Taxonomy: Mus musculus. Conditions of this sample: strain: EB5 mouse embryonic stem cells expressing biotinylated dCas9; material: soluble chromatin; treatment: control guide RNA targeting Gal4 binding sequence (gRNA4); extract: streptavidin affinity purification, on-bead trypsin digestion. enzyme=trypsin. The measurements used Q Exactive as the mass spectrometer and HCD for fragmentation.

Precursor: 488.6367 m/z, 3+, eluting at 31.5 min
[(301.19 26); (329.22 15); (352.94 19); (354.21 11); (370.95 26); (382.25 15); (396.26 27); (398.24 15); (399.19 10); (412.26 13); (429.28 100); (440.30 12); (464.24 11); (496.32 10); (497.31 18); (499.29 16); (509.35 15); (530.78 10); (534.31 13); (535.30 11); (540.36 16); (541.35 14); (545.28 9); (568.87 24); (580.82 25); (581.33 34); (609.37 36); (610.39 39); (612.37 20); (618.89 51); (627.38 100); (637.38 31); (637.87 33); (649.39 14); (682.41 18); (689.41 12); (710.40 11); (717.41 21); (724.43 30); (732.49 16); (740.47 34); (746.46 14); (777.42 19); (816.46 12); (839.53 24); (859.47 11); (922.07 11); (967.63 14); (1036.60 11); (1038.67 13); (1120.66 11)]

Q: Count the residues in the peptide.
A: 14 amino acid residues.

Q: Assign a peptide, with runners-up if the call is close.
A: NITPAKVIPTPGKK, 99%

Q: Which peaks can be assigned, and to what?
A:
429.28	y4
627.38	y6
618.89	y12++
609.37	y6-H2O
740.47	y7
724.43	b7
396.26	internal PAKV
301.19	a3
839.53	y8
509.35	internal PAKVI
398.24	internal TPAK
967.63	y9
1038.67	y10
412.26	y4-NH3
354.21	b7-NH3++

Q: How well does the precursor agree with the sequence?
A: The calculated m/z is 488.6363, so the error is +0.8 ppm.

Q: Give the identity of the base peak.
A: m/z 429.28 is due to y4, that is, the last 4 residues (PGKK), charge 1+.

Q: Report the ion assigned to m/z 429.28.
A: Peak at m/z 429.28, assigned y4: the last 4 residues (PGKK), charge 1+.

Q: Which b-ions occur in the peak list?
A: b7.